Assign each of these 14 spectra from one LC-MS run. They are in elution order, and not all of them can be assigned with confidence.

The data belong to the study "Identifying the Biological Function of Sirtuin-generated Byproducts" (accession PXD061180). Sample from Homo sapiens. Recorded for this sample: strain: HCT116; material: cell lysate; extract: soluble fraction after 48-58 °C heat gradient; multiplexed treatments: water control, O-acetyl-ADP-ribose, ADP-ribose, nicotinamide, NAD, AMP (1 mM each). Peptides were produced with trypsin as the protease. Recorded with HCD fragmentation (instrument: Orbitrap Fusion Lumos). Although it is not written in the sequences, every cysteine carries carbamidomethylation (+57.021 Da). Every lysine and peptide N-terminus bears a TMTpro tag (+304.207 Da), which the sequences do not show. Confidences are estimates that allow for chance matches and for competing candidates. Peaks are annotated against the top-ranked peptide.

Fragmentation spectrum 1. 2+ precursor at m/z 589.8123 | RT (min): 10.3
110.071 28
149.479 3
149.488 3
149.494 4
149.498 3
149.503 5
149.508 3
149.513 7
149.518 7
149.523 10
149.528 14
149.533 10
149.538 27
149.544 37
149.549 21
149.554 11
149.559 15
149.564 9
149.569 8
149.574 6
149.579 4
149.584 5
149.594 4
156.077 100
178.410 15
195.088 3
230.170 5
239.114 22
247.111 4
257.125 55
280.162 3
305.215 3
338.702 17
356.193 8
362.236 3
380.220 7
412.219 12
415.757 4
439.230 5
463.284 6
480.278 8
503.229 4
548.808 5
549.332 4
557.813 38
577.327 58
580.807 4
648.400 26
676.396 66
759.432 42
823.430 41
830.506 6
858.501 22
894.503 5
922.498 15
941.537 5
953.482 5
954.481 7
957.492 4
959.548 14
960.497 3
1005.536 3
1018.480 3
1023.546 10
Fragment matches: immonium H = 110.071 | y1 = 156.077 | y2-18 = 239.114 | int VM(ox) = 247.111 | y2 = 257.125 | whole tag = 305.215 | y3 = 356.193 | b1 = 362.236 | y4-64 = 439.230 | b2 = 463.284 | y4 = 503.229 | a3 = 549.332 | precursor-64^2 = 557.813 | b3 = 577.327 | precursor-18^2 = 580.807 | a4 = 648.400 | b4 = 676.396 | b5-64 = 759.432 | b5 = 823.430 | b6-64 = 858.501 | a6 = 894.503 | b6 = 922.498 | b7-64 = 959.548 | b7-18 = 1005.536 | b7 = 1023.546
Rank 1: GTNVM(ox)VTH (99%)
Backbone bonds with an ion: 7 of 7
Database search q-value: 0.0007
Cleavage: one end was not made by the enzyme
Order not shown by the fragments: none

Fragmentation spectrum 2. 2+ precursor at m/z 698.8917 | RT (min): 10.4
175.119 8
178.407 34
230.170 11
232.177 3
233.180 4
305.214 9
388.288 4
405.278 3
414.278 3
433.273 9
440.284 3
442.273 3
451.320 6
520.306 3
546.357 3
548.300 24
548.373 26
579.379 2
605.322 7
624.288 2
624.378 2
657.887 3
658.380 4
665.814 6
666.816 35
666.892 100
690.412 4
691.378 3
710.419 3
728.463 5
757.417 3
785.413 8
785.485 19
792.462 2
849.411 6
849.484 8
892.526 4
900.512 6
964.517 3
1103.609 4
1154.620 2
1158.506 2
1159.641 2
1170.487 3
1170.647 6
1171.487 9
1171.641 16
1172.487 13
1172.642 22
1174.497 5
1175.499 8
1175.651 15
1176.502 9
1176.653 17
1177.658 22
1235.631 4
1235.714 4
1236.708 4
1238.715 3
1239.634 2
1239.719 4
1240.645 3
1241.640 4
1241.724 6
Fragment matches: whole tag = 305.214 | a1 = 405.278 | b1 = 433.273 | y1 = 451.320 | a2 = 520.306 | b2 = 548.300 | y2 = 548.373 | b3 = 605.322 | precursor-64^2 = 666.892 | y4-64 = 728.463 | b5-64 = 785.413 | y5-64 = 785.485 | y4 = 792.462 | b5 = 849.411 | y5 = 849.484 | y6-64 = 900.512 | y6 = 964.517
Rank 1: QDGPM(ox)PK (95%)
Backbone bonds with an ion: 5 of 6
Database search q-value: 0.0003
Order not shown by the fragments: P4-M5

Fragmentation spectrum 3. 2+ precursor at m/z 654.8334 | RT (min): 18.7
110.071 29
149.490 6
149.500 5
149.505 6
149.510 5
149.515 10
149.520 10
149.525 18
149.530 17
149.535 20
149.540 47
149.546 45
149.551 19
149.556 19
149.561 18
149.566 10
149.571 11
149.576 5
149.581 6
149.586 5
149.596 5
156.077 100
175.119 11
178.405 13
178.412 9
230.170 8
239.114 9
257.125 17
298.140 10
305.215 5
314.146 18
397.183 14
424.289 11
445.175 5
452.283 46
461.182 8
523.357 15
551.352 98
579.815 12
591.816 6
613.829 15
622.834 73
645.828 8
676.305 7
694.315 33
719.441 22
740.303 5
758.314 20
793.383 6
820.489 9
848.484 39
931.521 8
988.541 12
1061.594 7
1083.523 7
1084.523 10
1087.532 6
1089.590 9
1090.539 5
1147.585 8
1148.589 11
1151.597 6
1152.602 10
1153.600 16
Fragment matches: immonium H = 110.071 | y1 = 156.077 | y2-18 = 239.114 | y2 = 257.125 | int PAE = 298.140 | whole tag = 305.215 | y3 = 314.146 | y4-64 = 397.183 | a1 = 424.289 | int PAEM(ox) = 445.175 | b1 = 452.283 | y4 = 461.182 | a2 = 523.357 | b2 = 551.352 | precursor-64^2 = 622.834 | precursor-18^2 = 645.828 | y7-64 = 694.315 | b4 = 719.441 | y7-18 = 740.303 | y7 = 758.314 | y8-64 = 793.383 | a5 = 820.489 | b5 = 848.484 | b6-64 = 931.521 | b7-64 = 988.541 | b8-64 = 1089.590
Rank 1: FVPAEM(ox)GTH (99%)
Backbone bonds with an ion: 7 of 8
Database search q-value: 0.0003
Cleavage: one end was not made by the enzyme
Order not shown by the fragments: P3-A4

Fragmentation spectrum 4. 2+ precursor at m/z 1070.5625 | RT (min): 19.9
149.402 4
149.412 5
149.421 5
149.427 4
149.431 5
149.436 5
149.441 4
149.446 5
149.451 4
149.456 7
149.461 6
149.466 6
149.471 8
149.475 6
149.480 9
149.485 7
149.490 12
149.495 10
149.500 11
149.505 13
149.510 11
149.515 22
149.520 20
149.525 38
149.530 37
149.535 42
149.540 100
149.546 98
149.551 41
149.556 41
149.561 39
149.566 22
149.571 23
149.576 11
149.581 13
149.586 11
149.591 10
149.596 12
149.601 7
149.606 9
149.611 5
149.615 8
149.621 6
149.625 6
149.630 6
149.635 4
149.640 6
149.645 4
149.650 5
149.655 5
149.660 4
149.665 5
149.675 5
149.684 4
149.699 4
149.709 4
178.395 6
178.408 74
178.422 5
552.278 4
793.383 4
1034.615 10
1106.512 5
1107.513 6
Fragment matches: nothing assigned
Rank 1: no confident match

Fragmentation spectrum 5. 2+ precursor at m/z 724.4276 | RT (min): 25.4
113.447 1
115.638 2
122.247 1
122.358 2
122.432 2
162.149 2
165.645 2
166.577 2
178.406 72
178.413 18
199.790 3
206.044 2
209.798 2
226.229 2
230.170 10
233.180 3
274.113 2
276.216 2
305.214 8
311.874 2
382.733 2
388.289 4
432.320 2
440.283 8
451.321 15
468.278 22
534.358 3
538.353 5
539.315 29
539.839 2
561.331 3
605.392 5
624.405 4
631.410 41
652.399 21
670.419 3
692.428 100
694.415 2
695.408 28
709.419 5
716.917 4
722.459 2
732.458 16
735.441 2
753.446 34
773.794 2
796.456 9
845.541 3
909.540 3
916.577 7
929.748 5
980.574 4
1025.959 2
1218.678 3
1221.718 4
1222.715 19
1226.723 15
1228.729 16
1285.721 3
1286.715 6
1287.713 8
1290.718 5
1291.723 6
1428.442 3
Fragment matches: whole tag = 305.214 | a1 = 440.283 | y1 = 451.321 | b1 = 468.278 | y2-64 = 534.358 | b2 = 539.315 | a3 = 624.405 | y3-64 = 631.410 | b3 = 652.399 | precursor-64^2 = 692.428 | y3 = 695.408 | y4-64 = 732.458 | b4-18 = 735.441 | b4 = 753.446 | y4 = 796.456 | y5-64 = 845.541 | y5 = 909.540 | y6-64 = 916.577 | y6 = 980.574
Rank 1: YAITPM(ox)K (98%)
Backbone bonds with an ion: 5 of 6
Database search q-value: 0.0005
Cleavage: one end was not made by the enzyme
Order not shown by the fragments: P5-M6

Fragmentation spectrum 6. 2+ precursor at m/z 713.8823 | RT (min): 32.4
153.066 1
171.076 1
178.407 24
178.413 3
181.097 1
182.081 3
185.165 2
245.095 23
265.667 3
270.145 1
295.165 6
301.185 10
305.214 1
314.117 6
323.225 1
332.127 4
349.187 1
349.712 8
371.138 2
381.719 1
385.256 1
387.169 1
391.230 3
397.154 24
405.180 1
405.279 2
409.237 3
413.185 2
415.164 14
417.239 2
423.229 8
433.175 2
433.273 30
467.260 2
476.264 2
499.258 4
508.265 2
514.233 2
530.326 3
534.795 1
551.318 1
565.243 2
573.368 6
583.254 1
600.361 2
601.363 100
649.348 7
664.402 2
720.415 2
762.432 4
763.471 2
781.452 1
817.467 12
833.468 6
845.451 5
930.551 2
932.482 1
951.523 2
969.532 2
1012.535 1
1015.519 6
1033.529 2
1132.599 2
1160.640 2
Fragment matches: y1 = 182.081 | int PM(ox) = 245.095 | y2 = 295.165 | whole tag = 305.214 | int PM(ox)S-18 = 314.117 | int PM(ox)S = 332.127 | a1 = 405.279 | int PAPM(ox) = 413.185 | int PM(ox)ST = 433.175 | b1 = 433.273 | b2 = 530.326 | a3 = 573.368 | b3 = 601.363 | b5-64 = 781.452 | b5 = 845.451 | b6 = 932.482 | b7-64 = 969.532 | b7-18 = 1015.519 | b7 = 1033.529 | b8 = 1132.599
Rank 1: QPAPM(ox)STVLY (99%)
Backbone bonds with an ion: 8 of 9
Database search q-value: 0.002
Cleavage: one end was not made by the enzyme
Order not shown by the fragments: P4-M5

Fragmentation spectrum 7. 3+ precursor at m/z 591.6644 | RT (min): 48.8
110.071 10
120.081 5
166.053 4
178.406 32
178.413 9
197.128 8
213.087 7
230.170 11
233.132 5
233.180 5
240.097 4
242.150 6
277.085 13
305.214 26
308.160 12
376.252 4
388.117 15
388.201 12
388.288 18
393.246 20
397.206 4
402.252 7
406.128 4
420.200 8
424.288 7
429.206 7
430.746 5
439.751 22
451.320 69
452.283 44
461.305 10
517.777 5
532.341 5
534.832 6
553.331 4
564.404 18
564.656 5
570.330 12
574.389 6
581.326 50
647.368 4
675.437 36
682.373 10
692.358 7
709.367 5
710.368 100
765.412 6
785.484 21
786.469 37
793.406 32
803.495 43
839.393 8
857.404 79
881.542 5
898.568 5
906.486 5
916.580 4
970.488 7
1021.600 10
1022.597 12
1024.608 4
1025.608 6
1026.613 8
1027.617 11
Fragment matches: immonium F = 120.081 | int QQ(-nh3) = 240.097 | int IQ = 242.150 | int EM(ox) = 277.085 | whole tag = 305.214 | int EEM(ox)-18 = 388.117 | y4^2 = 402.252 | int EEM(ox) = 406.128 | a1 = 424.288 | y1 = 451.320 | b1 = 452.283 | a2 = 553.331 | y2 = 564.404 | precursor-64^3 = 570.330 | b2 = 581.326 | y3 = 675.437 | a3 = 682.373 | b3-18 = 692.358 | b3 = 710.368 | y4-18 = 785.484 | y4-17 = 786.469 | b4-64 = 793.406 | y4 = 803.495 | b4-18 = 839.393 | b4 = 857.404 | b5-64 = 906.486 | y5 = 916.580 | b5 = 970.488
Rank 1: FEEM(ox)IQQ(-nh3)IK (50%) / FEEM(ox)IQ(-nh3)QIK (25%) / anything else (25%)
The fragments leave the site open.

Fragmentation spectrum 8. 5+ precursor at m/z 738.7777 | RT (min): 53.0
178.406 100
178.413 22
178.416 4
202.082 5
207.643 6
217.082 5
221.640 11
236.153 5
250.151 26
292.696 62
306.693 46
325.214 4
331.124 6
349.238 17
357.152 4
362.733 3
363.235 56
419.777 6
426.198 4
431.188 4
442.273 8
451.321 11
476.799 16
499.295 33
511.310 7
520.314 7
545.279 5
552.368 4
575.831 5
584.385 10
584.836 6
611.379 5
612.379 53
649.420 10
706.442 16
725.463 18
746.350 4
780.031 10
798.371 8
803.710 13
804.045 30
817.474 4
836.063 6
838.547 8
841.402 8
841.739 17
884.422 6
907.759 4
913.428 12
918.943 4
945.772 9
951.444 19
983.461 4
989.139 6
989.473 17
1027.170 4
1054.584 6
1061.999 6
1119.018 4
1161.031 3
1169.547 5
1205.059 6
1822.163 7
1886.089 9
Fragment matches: int NS = 202.082 | int SE = 217.082 | b1^2 = 221.640 | b2^2 = 250.151 | b3^2 = 306.693 | y3^2 = 325.214 | int NSE = 331.124 | b4^2 = 363.235 | b5^2 = 419.777 | b1 = 442.273 | y1 = 451.321 | b6^2 = 476.799 | b2 = 499.295 | b7-18^2 = 511.310 | b7^2 = 520.314 | y2 = 552.368 | b8-18^2 = 575.831 | a3 = 584.385 | b8^2 = 584.836 | b3 = 612.379 | y3 = 649.420 | y4 = 706.442 | b4 = 725.463 | y5-17 = 817.474 | b5 = 838.547 | y7 = 1054.584 | y17^2 = 1061.999 | y18^2 = 1119.018 | y19-17^2 = 1161.031 | y19^2 = 1169.547 | y20^2 = 1205.059
Rank 1: HGIILNSEIATNGETSDTLNNVGYQGPTK plus a calcium ion in place of two protons (+37.947 Da), site not determined (90%)

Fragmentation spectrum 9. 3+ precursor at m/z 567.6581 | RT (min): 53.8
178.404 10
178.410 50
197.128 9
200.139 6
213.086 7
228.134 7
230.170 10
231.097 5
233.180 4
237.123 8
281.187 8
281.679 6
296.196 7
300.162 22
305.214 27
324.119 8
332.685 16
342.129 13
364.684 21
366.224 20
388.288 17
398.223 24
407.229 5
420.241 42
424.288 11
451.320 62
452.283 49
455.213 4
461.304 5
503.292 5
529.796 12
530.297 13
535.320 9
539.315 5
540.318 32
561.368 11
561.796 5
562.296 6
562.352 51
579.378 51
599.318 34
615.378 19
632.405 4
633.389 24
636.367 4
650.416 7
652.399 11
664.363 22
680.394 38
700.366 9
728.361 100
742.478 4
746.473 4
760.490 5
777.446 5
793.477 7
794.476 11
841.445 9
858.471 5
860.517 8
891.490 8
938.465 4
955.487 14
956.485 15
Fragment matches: nothing assigned
Rank 1: not identified

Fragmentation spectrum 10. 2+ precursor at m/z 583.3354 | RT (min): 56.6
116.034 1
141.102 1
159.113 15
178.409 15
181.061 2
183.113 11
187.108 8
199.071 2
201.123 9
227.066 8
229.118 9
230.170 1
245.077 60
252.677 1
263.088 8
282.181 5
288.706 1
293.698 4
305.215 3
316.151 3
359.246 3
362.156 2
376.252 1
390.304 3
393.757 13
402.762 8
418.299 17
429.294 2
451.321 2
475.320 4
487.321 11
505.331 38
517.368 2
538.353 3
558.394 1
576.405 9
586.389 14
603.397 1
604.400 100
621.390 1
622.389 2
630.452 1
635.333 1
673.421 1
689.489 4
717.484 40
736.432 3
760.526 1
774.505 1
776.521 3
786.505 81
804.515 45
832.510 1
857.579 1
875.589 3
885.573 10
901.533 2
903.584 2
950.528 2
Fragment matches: y1-18 = 116.034 | int SV-28 = 159.113 | int IS-18 = 183.113 | int SV = 187.108 | int IS = 201.123 | int VE = 229.118 | y2-18 = 245.077 | y2 = 263.088 | whole tag = 305.215 | int SVE = 316.151 | y3 = 362.156 | a1 = 390.304 | b1 = 418.299 | b2-18 = 487.321 | b2 = 505.331 | a3 = 576.405 | b3-18 = 586.389 | b3 = 604.400 | a4 = 689.489 | b4 = 717.484 | a5 = 776.521 | b5-18 = 786.505 | b5 = 804.515 | a6 = 875.589 | b6-18 = 885.573 | b6 = 903.584
Rank 1: LSVISVED (99%)
Backbone bonds with an ion: 6 of 7
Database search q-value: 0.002
Cleavage: one end was not made by the enzyme
Order not shown by the fragments: E7-D8

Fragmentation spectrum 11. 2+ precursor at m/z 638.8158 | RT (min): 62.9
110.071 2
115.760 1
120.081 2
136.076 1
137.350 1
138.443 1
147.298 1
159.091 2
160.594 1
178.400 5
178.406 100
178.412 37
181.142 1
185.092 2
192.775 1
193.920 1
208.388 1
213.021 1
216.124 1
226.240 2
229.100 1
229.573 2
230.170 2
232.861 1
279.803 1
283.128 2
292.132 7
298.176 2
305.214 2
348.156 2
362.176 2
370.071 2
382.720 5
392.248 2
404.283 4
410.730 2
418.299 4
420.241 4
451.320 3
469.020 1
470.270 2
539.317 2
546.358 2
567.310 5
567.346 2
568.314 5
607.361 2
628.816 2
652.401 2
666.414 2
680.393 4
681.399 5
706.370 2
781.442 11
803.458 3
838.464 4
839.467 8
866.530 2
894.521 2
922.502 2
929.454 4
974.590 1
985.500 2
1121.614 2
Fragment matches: immonium F = 120.081 | y2 = 292.132 | whole tag = 305.214 | a1 = 392.248 | b1 = 420.241 | a2 = 539.317 | b2 = 567.310 | a3 = 652.401 | b3 = 680.393 | b4 = 781.442 | b5 = 838.464 | b6 = 985.500
Rank 1: DFLTGM(ox)CL (75%) / anything else (25%)

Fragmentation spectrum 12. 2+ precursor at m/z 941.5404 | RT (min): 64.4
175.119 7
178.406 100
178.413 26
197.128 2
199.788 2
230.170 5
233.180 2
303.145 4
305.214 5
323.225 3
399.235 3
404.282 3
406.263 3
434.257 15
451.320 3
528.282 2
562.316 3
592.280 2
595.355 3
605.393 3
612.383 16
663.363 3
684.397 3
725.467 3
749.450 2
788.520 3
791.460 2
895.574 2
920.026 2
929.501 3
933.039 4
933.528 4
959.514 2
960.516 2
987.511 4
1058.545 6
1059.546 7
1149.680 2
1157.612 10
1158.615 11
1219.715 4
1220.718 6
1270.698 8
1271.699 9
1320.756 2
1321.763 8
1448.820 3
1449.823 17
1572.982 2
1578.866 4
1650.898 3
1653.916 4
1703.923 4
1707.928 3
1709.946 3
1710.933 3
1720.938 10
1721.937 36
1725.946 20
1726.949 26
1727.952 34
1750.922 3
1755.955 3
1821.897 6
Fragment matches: y1 = 175.119 | whole tag = 305.214 | y3-17 = 399.235 | a1 = 406.263 | b1 = 434.257 | b2 = 562.316 | y5-17 = 595.355 | y5 = 612.383 | b3 = 663.363 | y6 = 725.467 | y8 = 895.574 | a7 = 959.514 | a7 13C = 960.516 | b7 = 987.511 | b8 = 1058.545 | b8 13C = 1059.546 | b9 = 1157.612 | b9 13C = 1158.615 | y12 = 1219.715 | y12 13C = 1220.718 | b10 = 1270.698 | b10 13C = 1271.699 | y13 = 1320.756 | y14 = 1448.820
Rank 1: EQTAD(-h2o)GVAVIPVLQR (80%) / anything else (20%)

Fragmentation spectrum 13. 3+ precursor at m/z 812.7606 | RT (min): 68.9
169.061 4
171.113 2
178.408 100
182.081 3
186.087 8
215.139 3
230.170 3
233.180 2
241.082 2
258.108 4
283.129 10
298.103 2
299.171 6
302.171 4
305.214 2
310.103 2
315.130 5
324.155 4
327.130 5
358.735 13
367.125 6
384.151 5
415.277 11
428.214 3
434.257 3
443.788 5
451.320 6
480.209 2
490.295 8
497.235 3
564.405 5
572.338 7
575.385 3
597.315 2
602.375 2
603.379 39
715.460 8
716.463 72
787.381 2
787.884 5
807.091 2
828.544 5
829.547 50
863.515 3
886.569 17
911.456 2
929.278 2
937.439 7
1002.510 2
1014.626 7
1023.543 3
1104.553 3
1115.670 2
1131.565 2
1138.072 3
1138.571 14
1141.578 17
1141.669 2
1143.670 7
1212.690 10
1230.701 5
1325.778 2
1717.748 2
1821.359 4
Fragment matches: whole tag = 305.214 | b1 = 434.257 | y1 = 451.320 | y2 = 564.405 | b2 = 597.315 | precursor-17^3 = 807.091 | y5 = 863.515 | b6 = 1023.543
Rank 1: EYAQNIWNVEPSDLK + a sodium ion in place of a proton (+21.982 Da) (site open) (40%) / anything else (60%)

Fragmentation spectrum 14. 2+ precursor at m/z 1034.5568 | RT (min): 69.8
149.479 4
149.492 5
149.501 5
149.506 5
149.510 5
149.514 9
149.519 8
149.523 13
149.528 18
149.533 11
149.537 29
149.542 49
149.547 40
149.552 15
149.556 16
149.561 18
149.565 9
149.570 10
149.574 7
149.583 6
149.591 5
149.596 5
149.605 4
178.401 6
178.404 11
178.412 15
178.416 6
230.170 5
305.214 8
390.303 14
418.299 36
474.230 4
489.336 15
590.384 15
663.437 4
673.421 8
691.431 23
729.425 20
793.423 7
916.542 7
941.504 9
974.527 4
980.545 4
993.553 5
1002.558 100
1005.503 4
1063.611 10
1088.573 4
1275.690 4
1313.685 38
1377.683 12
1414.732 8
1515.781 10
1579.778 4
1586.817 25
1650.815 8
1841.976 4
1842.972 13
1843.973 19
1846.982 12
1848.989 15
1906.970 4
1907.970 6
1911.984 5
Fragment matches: whole tag = 305.214 | a1 = 390.303 | b1 = 418.299 | b2 = 489.336 | b3 = 590.384 | a4 = 663.437 | b4-18 = 673.421 | b4 = 691.431 | y7-64 = 729.425 | y7 = 793.423 | b6 = 916.542 | y9-64 = 941.504 | precursor-64^2 = 1002.558 | y9 = 1005.503 | b7 = 1063.611 | y10-64 = 1088.573 | b9 = 1275.690 | y12-64 = 1313.685 | y12 = 1377.683 | y13-64 = 1414.732 | y14-64 = 1515.781 | y14 = 1579.778 | y15-64 = 1586.817 | y15 = 1650.815
Rank 1: IATTPQFPDM(ox)ILSASR (85%) / anything else (15%)
Backbone bonds with an ion: 7 of 15
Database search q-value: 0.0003
Cleavage: one end was not made by the enzyme
Order not shown by the fragments: P5-Q6, P8-D9, M10-R16